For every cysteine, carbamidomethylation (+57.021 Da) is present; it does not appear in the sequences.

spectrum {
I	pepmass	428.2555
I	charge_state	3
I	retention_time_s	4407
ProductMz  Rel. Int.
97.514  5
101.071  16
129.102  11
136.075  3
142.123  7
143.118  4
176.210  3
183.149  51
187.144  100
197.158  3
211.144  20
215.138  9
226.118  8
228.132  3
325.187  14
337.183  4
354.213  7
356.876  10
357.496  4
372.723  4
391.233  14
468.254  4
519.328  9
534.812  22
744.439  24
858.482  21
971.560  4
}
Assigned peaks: [(391.23, "y(3)"), (519.33, "y(4)"), (744.44, "y(6)"), (372.72, "y(6)^2"), (858.48, "y(7)"), (971.56, "y(8)"), (534.81, "y(9)^2"), (356.88, "y(9)^3"), (215.14, "b(2)"), (129.10, "y(1)-H2O"), (187.14, "a(2)"), (183.15, "internal IP-CO"), (211.14, "internal IP"), (226.12, "internal PQ"), (228.13, "internal IN"), (325.19, "internal PIN"), (354.21, "internal PQK"), (468.25, "internal NPQK"), (101.07, "imm. Q")]
Best hit: TIPINPQKPFK [99%]
Modified residues: none | Elemental formula: C61H99N15O15 | Intensity explained: 91% | Bonds covered: 6 of 10 | Measured neutral mass: 1281.745 Da

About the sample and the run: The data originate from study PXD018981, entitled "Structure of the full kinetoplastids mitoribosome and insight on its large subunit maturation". The study's record names Leishmania tarentolae and Trypanosoma cruzi cruzi. Protease for the digest: trypsin. Data were collected on Q Exactive.